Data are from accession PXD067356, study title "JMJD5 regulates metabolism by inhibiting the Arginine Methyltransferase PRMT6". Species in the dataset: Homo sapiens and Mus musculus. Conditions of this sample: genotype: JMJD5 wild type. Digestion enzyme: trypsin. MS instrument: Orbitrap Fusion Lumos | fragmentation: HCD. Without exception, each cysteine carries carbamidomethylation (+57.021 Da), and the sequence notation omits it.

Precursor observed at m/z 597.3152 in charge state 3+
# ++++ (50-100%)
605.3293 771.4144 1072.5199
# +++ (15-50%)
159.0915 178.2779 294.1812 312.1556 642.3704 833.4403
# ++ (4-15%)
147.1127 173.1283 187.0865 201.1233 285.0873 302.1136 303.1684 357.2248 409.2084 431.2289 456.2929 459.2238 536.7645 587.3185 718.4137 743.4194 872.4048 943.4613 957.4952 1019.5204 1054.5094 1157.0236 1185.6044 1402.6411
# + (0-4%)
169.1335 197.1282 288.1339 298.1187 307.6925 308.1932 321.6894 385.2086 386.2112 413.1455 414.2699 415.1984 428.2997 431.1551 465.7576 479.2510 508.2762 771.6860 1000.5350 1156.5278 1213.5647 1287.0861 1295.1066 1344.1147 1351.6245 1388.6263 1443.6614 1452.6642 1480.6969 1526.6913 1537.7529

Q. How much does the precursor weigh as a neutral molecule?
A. Evaluating 3 × (m/z − 1.00728) gives 1788.924 Da.

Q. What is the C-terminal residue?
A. K = lysine.

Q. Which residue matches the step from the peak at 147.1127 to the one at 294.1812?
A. The step is 147.0685; phenylalanine (F) has residue mass 147.0684 and matches it.

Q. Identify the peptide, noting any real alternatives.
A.
1) SLRVWEWDIPVDFK, 0.99

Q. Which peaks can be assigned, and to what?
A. 147.1127 y1, 159.0915 imm W, 169.1335 int. PV-CO, 173.1283 a2, 197.1282 int. PV, 201.1233 b2, 294.1812 y2, 302.1136 int. WD, 303.1684 y5++, 312.1556 int. PVD, 321.6894 b5++, 357.2248 b3, 386.2112 b6++, 409.2084 y3, 413.1455 int. EWD-H2O, 415.1984 int. VWE, 428.2997 a4, 431.1551 int. EWD, 456.2929 b4, 459.2238 int. PVDF, 479.2510 b7++, 508.2762 y4, 536.7645 b8++, 587.3185 y5-H2O, 605.3293 y5, 642.3704 b5, 718.4137 y6, 743.4194 a6, 771.4144 b6, 833.4403 y7, 957.4952 b7, 1019.5204 y8, 1054.5094 b8-H2O, 1072.5199 b8, 1185.6044 b9